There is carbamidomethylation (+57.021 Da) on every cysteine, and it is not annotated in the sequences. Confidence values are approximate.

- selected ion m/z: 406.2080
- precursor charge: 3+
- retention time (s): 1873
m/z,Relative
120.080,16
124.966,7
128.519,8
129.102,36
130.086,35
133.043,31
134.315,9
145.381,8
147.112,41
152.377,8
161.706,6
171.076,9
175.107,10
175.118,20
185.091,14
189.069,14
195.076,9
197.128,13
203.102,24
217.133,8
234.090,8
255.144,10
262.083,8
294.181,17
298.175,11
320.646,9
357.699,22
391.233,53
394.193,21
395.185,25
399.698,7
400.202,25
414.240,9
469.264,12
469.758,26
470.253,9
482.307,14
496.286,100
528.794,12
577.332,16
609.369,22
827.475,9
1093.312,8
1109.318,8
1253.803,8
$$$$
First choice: CTQLHSVPFK - 0.99
PTMs: only the fixed ones
Elemental formula: C54H85N15O15S
Monoisotopic mass: 1215.6070 Da
Source protein: Small ribosomal subunit protein uS5 (rps5p, A0A060HQ02)
Protein's organism: Nitrososphaera viennensis
Measured neutral mass: 1215.602 Da
Residues the ladder does not order: S6-V7
Peak assignments:
- 391.233: y3
- 147.112: y1
- 129.102: y1-H2O
- 130.086: y1-NH3
- 133.043: a1
- 469.758: y8-NH3^2+
- 400.202: p-H2O^3+
- 357.699: y6^2+
- 294.181: y2
- 577.332: y5
- 120.080: immonium F
- 197.128: internal VP
- 469.264: y8-H2O^2+
- 528.794: y9^2+
- 320.646: b5^2+
- 414.240: y7^2+
- 827.475: y7
- 234.090: a2
- 262.083: b2

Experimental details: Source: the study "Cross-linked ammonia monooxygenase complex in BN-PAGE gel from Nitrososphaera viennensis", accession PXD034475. The specimen is from Nitrososphaera viennensis EN76. The sample: strain: EN76; material: membrane protein complex (ammonia monooxygenase band); treatment: DSSO cross-linking; medium: freshwater medium with ammonium chloride and pyruvate, continuous culture; extract: DDM membrane extract, BN-PAGE band 7. The digest was prepared with trypsin. Measured on Q Exactive HF (HCD).